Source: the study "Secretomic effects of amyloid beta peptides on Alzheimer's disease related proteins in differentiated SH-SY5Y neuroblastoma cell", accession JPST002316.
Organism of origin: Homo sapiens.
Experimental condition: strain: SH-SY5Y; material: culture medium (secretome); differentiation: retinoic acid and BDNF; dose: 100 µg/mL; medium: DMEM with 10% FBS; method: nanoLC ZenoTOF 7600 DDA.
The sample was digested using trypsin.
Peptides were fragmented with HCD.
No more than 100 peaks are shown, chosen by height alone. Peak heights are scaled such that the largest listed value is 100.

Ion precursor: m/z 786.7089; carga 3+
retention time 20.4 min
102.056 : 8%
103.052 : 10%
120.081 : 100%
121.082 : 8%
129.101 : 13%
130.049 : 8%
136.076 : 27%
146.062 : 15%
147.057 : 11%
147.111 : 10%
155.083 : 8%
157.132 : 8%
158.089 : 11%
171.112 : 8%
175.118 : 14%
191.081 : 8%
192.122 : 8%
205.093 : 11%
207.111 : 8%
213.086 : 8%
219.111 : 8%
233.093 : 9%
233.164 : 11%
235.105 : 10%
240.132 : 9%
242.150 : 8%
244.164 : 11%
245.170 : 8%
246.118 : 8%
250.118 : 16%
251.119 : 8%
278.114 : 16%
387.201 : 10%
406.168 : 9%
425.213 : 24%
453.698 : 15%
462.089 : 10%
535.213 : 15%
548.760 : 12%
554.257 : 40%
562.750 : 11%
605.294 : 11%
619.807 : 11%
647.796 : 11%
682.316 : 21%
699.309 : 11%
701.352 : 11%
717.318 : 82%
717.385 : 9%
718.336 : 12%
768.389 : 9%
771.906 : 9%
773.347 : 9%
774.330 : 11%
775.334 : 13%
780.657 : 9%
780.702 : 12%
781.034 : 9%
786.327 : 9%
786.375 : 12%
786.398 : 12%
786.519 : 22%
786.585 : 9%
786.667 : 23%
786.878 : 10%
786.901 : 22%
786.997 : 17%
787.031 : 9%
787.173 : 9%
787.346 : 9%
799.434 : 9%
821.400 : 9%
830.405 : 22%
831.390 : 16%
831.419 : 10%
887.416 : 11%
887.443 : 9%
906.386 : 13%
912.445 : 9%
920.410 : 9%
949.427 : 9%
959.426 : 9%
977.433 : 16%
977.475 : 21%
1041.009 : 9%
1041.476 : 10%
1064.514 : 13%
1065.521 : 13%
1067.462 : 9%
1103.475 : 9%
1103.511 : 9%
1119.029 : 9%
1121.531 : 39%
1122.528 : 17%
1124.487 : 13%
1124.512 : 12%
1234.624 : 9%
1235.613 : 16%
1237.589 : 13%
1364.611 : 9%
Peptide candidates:
#1 NYQEAK[Carbamidomethyl]DAFLGSFLYEYSR [weak, 45%]
#2 NYQEAKD[Carbamidomethyl]AFLGSFLYEYSR [very weak, 25%]
Measured neutral mass: 2357.105 Da
Annotated peaks, taking the likeliest candidate: 175.118 [y1], 425.213 [y3], 554.257 [y4], 717.318 [y5], 830.405 [y6], 977.475 [y7], 1064.514 [y8], 1121.531 [y9], 1234.624 [y10], 912.445 [y15^2], 1041.009 [y17^2], 278.114 [b2], 406.168 [b3], 535.213 [b4], 906.386 [b7], 453.698 [b7^2], 977.433 [b8], 1124.512 [b9], 562.750 [b9^2], 1237.589 [b10], 647.796 [b11^2], 821.400 [b14^2], 699.309 [y5-H2O], 1103.511 [y9-H2O], 718.336 [y12-NH3^2], 773.347 [b6-H2O], 774.330 [b6-NH3], 959.426 [b8-H2O], 1364.611 [b12-NH3], 682.316 [b12-H2O^2], 250.118 [a2], 780.702 [p-H2O^3], 171.112 [internal-LG], 219.111 [internal-AF], 102.056 [Imm-E], 120.081 [Imm-F], 136.076 [Imm-Y], 781.034 [p-H2O^3 13C], 1065.521 [y8 13C], 1122.528 [y9 13C]